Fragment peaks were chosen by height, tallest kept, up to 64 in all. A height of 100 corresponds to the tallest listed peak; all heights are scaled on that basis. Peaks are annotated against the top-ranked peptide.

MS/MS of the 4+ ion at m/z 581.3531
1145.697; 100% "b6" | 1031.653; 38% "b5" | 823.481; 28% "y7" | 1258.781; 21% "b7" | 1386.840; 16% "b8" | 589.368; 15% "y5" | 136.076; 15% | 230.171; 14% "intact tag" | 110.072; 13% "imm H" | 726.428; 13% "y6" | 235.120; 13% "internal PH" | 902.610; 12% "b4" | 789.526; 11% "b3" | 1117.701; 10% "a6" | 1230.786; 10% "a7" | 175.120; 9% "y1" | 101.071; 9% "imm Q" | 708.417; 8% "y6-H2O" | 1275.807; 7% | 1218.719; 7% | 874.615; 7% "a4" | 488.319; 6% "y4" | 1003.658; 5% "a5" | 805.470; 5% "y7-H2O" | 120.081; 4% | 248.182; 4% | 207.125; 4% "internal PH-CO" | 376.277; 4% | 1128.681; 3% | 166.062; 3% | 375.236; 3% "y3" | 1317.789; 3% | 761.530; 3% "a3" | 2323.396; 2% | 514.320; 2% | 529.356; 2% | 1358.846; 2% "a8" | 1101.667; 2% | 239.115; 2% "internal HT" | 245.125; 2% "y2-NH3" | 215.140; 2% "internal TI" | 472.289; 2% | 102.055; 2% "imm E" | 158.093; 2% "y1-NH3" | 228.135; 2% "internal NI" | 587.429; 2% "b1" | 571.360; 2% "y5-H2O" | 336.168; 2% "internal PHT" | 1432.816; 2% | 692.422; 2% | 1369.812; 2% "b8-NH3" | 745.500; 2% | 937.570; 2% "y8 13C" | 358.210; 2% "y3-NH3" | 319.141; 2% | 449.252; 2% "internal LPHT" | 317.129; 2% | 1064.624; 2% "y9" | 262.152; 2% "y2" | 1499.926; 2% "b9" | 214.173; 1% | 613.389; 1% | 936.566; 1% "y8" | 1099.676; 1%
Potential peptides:
  [TMT6plex]-K[TMT6plex]TTIENIQLPHTLLSR (confidence 0.99)
PTMs: a TMT 6/10/11-plex tag on the N-terminus and a TMT 6/10/11-plex tag on K1
Chemical formula: C98[13C]8H182N26[15N]2O29
Calculated mass: 2321.3837 Da
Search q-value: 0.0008
Protein's organism: Homo sapiens
Neutral mass: 2321.383 Da

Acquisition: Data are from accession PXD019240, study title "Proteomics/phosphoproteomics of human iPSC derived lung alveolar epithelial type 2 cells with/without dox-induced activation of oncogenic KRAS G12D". The sample originates from Homo sapiens. The sample: strain: iPSC line with NKX2-1 GFP and SFTPC tdTomato reporters; material: iPSC-derived alveolar epithelial type 2 cells; genotype: doxycycline-inducible KRAS G12D in AAVS1; extract: whole proteome; tmt mix: doxycycline vs vehicle. The peptides result from digestion with trypsin. Instrument of acquisition: Q Exactive HF-X. Fragment peaks have been charge-reduced to 1+ wherever their charge could be determined.